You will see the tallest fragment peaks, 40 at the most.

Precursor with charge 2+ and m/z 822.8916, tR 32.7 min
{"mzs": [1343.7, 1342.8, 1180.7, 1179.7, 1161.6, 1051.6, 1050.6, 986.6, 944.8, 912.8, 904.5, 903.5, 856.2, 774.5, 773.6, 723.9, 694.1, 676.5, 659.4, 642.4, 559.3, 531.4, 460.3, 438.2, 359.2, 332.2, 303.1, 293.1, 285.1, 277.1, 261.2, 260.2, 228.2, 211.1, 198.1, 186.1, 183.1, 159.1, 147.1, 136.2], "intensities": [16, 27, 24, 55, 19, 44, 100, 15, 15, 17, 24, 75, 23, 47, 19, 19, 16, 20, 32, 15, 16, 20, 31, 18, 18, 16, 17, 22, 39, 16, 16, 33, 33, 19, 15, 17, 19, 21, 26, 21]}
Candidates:
1. ASGSYEFEDQATVLK, probability 99%
PTMs: none; Calculated mass: 1643.7679 Da; Mass error: +0.5 ppm; Matched intensity: 70%; Bond coverage: 12 of 14; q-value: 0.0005; Protein match: SLH domain-containing protein (Ccel_3398, B8I1Q1); Protein positions: 27-41; Cleavage: one end was not made by the enzyme; Residues whose order the peaks leave open: A1-S2, G3-S4
Ions assigned: 136.2 imm. Y, 147.1 y(1), 159.1 b(2), 198.1 b(3)-H2O, 260.2 y(2), 285.1 b(4)-H2O, 303.1 b(4), 359.2 y(3), 438.2 a(5), 460.3 y(4), 531.4 y(5), 642.4 y(6)-NH3, 659.4 y(6), 774.5 y(7), 903.5 y(8), 904.5 y(8) iso1, 1050.6 y(9), 1051.6 y(9) iso1, 1161.6 y(10)-H2O, 1179.7 y(10), 1180.7 y(10) iso1, 1342.8 y(11), 1343.7 y(11) iso1

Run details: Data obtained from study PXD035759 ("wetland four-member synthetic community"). Sample conditions: organism: Ruminiclostridium cellulolyticum + Desulfovibrio vulgaris + Methanospirillum hungatei + Methanosaeta concilii; strain: H10 + Hildenborough + JF-1 + GP6; material: cells (quad-culture cell pellet); medium: modified VM medium with 10 g/L cellulose. Proteins were subjected to digestion with trypsin. Precursors were fragmented using HCD; instrument: LTQ Orbitrap Elite. Fragment m/z values are accurate only to about 0.5.